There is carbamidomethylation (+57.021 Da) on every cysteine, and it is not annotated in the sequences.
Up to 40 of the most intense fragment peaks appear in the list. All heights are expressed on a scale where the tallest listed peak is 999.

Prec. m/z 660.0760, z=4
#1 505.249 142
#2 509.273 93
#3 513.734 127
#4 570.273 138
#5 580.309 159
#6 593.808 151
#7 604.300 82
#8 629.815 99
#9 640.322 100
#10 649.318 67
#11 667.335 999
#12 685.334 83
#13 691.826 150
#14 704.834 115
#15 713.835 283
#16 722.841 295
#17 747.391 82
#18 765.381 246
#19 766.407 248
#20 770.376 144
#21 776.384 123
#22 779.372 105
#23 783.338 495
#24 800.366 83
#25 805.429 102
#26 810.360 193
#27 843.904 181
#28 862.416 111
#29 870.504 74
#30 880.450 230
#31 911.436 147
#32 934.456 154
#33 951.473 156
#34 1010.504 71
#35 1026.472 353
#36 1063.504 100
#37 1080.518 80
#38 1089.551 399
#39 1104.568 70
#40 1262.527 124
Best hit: RANYYDKDLFTGIEANVSANFTK (confidence 99%)
Modified residues: none
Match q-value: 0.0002
Source protein: Uncharacterized protein (PPAR00522_LOCUS3193, A0A7S0UQX3)
Residues: 149-171
Fragment matches:
ion	m/z
y4	509.273
y5	580.309
y6	667.335
y7	766.407
y8	880.450
y9	951.473
y10	1080.518
b4	505.249
b6	783.338
b7	911.436
b8	1026.472
b8 2+	513.734
b9 2+	570.273
b12 2+	722.841
b13 2+	779.372
b14 2+	843.904
y6-H2O	649.318
y9-NH3	934.456
y10-NH3	1063.504
b11-H2O 2+	685.334
b12-H2O 2+	713.835
b13-H2O 2+	770.376

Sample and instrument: The sample is from Polytomella sp. SAG 198.80. Recorded for this sample: strain: SAG 198.80; material: cells; medium: HBP medium with butyrate (1 gC/L); time: exponential growth phase. enzyme=trypsin. The spectra were recorded on Q Exactive HF.